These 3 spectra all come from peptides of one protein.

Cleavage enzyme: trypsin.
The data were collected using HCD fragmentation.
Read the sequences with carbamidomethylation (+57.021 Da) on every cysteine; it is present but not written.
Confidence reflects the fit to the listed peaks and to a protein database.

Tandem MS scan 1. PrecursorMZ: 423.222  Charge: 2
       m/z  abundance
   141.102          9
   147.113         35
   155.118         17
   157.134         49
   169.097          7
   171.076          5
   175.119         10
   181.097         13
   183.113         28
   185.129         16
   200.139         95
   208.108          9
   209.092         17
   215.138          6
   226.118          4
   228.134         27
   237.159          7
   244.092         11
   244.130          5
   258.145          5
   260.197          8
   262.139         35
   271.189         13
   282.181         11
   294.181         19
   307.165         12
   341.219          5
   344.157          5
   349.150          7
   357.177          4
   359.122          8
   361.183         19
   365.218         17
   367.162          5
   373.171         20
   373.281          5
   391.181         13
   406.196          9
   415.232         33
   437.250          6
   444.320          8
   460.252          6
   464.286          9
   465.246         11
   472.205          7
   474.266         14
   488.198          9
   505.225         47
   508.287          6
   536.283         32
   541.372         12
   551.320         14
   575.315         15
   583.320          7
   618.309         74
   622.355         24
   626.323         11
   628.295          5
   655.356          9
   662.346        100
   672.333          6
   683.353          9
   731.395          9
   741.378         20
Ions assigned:
y1 +K: 147.113
y2 +D: 262.139
y3 +E: 391.181
y4 +N: 505.225
y5 +L: 618.309
y6 +L: 731.395
b2 +NL: 228.134
b3 +L: 341.219
y2-H2O: 244.130
y3-H2O: 373.171
y4-NH3: 488.198
b4-H2O: 437.250
a2: 200.139
internal LNE: 357.177
internal NED: 359.122
Leading candidate: NLLNEDK
Probability correct: 0.99
Alternatives: none found
Likely interfering peptide: ESSPAIIK/2 at m/z 422.74, with y2 260.197, y3 373.281, y4 444.320, b5 472.205, y5 541.372

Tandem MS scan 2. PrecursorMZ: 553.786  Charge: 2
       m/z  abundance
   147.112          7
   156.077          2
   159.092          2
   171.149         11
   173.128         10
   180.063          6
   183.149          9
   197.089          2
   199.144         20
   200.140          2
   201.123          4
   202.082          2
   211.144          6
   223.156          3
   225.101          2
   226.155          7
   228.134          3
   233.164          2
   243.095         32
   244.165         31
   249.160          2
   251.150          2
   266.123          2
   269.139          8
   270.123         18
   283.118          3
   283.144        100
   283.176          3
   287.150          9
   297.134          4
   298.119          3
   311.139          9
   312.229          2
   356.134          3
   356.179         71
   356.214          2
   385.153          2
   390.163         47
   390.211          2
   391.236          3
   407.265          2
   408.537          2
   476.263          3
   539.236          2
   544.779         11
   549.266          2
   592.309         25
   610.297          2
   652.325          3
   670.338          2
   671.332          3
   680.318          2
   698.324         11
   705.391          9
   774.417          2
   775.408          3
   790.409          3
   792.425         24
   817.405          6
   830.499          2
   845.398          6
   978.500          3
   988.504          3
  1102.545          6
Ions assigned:
y1 +K: 147.112
y2 +P: 244.165
y3 +F: 391.236
y5 +SN: 592.309
y6 +L: 705.391
y7 +S: 792.425
y8 +W: 978.500
y2-H2O: 226.155
y7-H2O: 774.417
y7-NH3: 775.408
b2-H2O: 297.134
b2-NH3: 298.119
b3-NH3: 385.153
b6-H2O: 698.324
b7-H2O: 845.398
a2: 287.150
prec-H2O²⁺: 544.779
Imm-W: 159.092
Leading candidate: QWSLSNFPK
Probability correct: 0.99
Alternatives: none found

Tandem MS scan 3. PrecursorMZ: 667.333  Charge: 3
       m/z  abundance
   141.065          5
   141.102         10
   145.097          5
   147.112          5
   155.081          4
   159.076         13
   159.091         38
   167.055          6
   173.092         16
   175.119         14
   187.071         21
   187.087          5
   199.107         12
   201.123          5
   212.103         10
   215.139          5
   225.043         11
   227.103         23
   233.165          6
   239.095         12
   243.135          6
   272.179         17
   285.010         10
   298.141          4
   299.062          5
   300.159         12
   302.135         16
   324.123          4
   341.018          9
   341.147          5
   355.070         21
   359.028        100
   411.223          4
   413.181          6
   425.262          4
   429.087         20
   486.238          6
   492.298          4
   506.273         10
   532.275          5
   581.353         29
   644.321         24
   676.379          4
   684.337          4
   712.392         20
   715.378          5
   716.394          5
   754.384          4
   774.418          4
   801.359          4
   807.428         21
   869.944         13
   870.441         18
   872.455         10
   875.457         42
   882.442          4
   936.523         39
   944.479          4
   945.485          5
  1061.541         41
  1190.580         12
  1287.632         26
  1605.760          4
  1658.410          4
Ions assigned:
y1 +R: 175.119
y3 +HL: 425.262
y5 +GV: 581.353
y6 +M: 712.392
y7 +Y: 875.457
y8 +W: 1061.541
y9 +E: 1190.580
y10 +P: 1287.632
y10²⁺: 644.321
b2 +GE: 187.071
b3 +L: 300.159
b4 +W: 486.238
a2: 159.076
internal NPE: 341.147
internal PEW: 413.181
Imm-W: 159.091
Leading candidate: GELWLNPEWYMGVHLR
Probability correct: 0.99
Alternatives: none found

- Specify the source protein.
  Outer membrane protein beta-barrel domain-containing protein (B9G79_17760, A0A1Z3NCU7, Bdellovibrio bacteriovorus).

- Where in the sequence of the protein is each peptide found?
  NLLNEDK (68-74), QWSLSNFPK (75-83), GELWLNPEWYMGVHLR (342-357).

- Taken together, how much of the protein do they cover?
  In residues: 32 of 528, or 6%.